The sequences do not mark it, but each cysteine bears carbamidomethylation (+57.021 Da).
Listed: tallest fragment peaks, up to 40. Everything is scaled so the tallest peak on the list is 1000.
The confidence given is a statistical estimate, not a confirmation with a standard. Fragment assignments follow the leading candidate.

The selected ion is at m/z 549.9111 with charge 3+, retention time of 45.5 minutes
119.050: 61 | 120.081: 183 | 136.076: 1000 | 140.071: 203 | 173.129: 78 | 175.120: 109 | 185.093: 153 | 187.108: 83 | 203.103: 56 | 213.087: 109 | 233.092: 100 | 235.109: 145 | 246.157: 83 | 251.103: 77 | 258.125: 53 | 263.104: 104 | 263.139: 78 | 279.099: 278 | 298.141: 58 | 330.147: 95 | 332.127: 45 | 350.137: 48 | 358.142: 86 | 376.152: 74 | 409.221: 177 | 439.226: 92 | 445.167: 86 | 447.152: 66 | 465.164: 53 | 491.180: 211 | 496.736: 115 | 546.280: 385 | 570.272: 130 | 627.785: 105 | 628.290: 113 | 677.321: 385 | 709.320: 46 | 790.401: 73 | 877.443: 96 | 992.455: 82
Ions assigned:
175.120  y1
246.157  y2
409.221  y3
546.280  y4
677.321  y5
790.401  y6
877.443  y7
439.226  y7(2+)
496.736  y8(2+)
570.272  y9(2+)
627.785  y10(2+)
709.320  y11(2+)
213.087  b2-H2O
376.152  b3-H2O
491.180  b4-H2O
203.103  a2
235.109  internal YA
251.103  internal YD-CO
263.104  internal DF
279.099  internal YD
332.127  internal FDS-H2O
350.137  internal FDS
465.164  internal DFDS
120.081  imm F
136.076  imm Y
628.290  y10(2+) iso1
Best match: ETYDFDSIMHYAR
Chance of being right: 99%
PTMs: none | Intensity explained: 77% | Bonds covered: 11 of 12 | Observed mass: 1646.711 Da

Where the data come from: Biological source: Homo sapiens. Fragmented by HCD.